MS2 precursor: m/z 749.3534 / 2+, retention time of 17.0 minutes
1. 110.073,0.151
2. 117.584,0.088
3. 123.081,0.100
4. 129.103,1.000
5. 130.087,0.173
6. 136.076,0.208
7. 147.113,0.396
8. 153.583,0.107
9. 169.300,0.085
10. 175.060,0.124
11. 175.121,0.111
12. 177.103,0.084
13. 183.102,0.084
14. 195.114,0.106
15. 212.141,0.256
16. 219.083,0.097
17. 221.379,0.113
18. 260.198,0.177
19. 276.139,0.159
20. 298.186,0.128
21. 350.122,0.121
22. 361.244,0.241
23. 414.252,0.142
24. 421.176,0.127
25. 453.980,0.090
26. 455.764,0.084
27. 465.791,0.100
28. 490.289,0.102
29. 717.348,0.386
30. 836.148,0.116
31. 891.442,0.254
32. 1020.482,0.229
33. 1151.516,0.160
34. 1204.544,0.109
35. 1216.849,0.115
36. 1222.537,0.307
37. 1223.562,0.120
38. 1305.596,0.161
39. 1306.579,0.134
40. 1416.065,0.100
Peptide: KM[+15.9949]AMEGSQEETLK
Estimated confidence: good
Formula: C60H104N16O24S2
Theoretical neutral mass: 1496.6851 Da
Share of listed intensity explained: 56%
Bonds covered: 8 of 12
Precursor neutral mass: 1496.692 Da
Residues whose order the peaks leave open: K1-M2, G6-E9
Explained peaks:
1. 110.073,0.151 ?
2. 117.584,0.088 ?
3. 123.081,0.100 ?
4. 129.103,1.000 y1-H2O
5. 130.087,0.173 y1-NH3
6. 136.076,0.208 ?
7. 147.113,0.396 y1
8. 153.583,0.107 ?
9. 169.300,0.085 ?
10. 175.060,0.124 ?
11. 175.121,0.111 ?
12. 177.103,0.084 ?
13. 183.102,0.084 ?
14. 195.114,0.106 ?
15. 212.141,0.256 b2-CH4SO
16. 219.083,0.097 ?
17. 221.379,0.113 ?
18. 260.198,0.177 y2
19. 276.139,0.159 b2
20. 298.186,0.128 ?
21. 350.122,0.121 M[+15.9949]AM internal
22. 361.244,0.241 y3
23. 414.252,0.142 ?
24. 421.176,0.127 ?
25. 453.980,0.090 ?
26. 455.764,0.084 ?
27. 465.791,0.100 ?
28. 490.289,0.102 y4
29. 717.348,0.386 prec-CH4SO++
30. 836.148,0.116 ?
31. 891.442,0.254 y8
32. 1020.482,0.229 y9
33. 1151.516,0.160 y10
34. 1204.544,0.109 y11-H2O
35. 1216.849,0.115 ?
36. 1222.537,0.307 ?
37. 1223.562,0.120 ?
38. 1305.596,0.161 y12-CH4SO
39. 1306.579,0.134 ?
40. 1416.065,0.100 ?

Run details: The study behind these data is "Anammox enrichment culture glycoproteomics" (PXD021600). Species in the dataset: Candidatus Kuenenia stuttgartensis and Candidatus Brocadia sapporoensis. Sample details: material: enrichment culture biomass. The proteins were cleaved with trypsin. Fragmentation: HCD; instrument: Q Exactive.